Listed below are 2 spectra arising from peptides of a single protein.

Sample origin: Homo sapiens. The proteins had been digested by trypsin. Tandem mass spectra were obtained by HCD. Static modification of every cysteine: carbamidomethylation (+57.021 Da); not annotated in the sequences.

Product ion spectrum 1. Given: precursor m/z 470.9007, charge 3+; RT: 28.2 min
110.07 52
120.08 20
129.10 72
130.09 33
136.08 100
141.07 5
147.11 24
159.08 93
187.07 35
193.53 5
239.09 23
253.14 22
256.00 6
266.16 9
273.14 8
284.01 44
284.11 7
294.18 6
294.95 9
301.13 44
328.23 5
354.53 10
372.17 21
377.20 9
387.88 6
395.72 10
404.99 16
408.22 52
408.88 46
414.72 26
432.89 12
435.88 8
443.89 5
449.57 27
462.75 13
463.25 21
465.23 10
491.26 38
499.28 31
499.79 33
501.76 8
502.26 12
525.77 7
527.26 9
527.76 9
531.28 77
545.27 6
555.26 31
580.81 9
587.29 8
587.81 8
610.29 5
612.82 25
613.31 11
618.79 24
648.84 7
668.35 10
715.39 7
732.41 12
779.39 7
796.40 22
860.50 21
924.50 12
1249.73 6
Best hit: DAYHKQIM[+15.9949]GGFK (confident)
Peak annotations: y1 +K 147.11; y2 +F 294.18; y4 +GG 408.22; y5 +M[+15.9949] 555.26; y6 +I 668.35; y7 +Q 796.40; y8 +K 924.50; y8^2 462.75; y9^2 +H 531.28; y9^3 354.53; y10^2 +Y 612.82; y10^3 408.88; b2 +DA 187.07; b6^2 372.17; y1-H2O 129.10; y1-NH3 130.09; y5-CH4SO 491.26; y7-CH4SO 732.41; y7-NH3 779.39; y8-CH4SO 860.50; y9-CH4SO^2 499.28; y10-CH4SO^2 580.81; a2 159.08; parent-CH4SO^3 449.57; parent-NH3^3 465.23; internal-HK 266.16; internal-YH-CO 273.14; internal-YH 301.13; immonium H 110.07; immonium F 120.08; immonium Y 136.08; y9-CH4SO^2 isotope 499.79

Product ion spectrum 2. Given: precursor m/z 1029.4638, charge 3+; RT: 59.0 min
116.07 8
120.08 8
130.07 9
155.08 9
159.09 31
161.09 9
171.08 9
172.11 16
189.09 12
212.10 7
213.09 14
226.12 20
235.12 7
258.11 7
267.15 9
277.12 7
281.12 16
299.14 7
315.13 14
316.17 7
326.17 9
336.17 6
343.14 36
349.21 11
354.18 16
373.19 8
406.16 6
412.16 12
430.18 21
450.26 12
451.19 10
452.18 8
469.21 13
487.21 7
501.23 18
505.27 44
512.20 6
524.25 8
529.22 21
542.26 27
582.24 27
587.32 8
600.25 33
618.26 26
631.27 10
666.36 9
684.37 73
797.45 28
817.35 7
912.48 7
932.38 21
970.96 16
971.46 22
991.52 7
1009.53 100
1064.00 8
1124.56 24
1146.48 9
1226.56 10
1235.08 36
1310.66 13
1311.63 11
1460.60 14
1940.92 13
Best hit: STSGPGMPMNWPQFEEWN[+0.9840]PDLPHTTTK (confident)
Peak annotations: y3 +TTK 349.21; y4 +T 450.26; y5 +H 587.32; y6 +P 684.37; y7 +L 797.45; y8 +D 912.48; y9 +P 1009.53; y9^2 505.27; y10 +N[+0.9840] 1124.56; y11 +W 1310.66; y16 1940.92; y16^2 970.96; y17^2 +W 1064.00; y20^2 +PMN 1235.08; b2 +ST 189.09; b6 487.21; b7 +M 618.26; b11 1146.48; y2-NH3^2 116.07; y6-H2O 666.36; y9-H2O 991.52; y20-NH3^2 1226.56; b2-H2O 171.08; b3-H2O 258.11; b4-H2O 315.13; b6-H2O 469.21; b7-H2O 600.25; a2 161.09; internal-GP 155.08; internal-GPG 212.10; internal-N[+0.9840]P 213.09; internal-PQ 226.12; internal-PH 235.12; internal-FE 277.12; internal-SGPG 299.14; internal-PDL 326.17; internal-PHT 336.17; internal-PMN 343.14; internal-PQF 373.19; internal-FEE 406.16; internal-PMNW 529.22; internal-PQFEE 631.27; internal-PQFEEW 817.35; immonium F 120.08; immonium W 159.09; y16^2 isotope 971.46

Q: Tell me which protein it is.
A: Protein kinase C and casein kinase substrate in neurons protein 1 (PACSIN1, Q9BY11).

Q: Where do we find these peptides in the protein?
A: DAYHKQIMGGFK (119-130), STSGPGMPMNWPQFEEWNPDLPHTTTK (289-315).

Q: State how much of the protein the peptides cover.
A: 39 of 444 residues, which is 9%.